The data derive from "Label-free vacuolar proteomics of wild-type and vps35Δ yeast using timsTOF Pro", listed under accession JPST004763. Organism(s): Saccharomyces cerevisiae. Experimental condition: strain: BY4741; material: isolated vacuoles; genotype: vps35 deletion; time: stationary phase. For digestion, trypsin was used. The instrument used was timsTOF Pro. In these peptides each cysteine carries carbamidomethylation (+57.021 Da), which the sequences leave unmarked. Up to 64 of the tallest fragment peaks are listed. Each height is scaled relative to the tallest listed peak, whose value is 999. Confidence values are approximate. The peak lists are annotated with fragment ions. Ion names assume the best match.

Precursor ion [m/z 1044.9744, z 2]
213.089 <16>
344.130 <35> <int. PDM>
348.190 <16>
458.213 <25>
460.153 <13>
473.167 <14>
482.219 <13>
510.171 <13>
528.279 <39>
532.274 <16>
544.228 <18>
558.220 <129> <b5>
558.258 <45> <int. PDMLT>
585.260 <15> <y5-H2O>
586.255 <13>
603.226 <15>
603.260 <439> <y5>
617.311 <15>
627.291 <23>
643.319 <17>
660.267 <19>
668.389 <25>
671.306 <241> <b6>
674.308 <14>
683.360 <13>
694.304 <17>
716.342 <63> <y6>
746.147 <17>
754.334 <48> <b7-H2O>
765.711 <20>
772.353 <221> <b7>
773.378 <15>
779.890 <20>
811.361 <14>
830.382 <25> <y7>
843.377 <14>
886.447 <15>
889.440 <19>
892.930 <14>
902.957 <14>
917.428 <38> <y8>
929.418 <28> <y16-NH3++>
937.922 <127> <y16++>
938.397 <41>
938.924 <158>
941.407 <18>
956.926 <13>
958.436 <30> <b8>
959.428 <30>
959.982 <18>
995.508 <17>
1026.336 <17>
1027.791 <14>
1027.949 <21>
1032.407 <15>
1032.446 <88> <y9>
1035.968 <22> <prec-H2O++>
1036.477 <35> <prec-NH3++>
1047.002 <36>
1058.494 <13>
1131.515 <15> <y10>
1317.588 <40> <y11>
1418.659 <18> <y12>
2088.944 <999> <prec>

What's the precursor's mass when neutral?
Neutral mass: 2087.934 Da; formula: (m/z − 1.00728) × 2.

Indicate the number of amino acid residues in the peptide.
A total of 18 residues.

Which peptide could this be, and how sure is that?
1. VDPDMLTWVDSNLPDDEK (prob. 0.99)

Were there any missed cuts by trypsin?
No missed cleavages.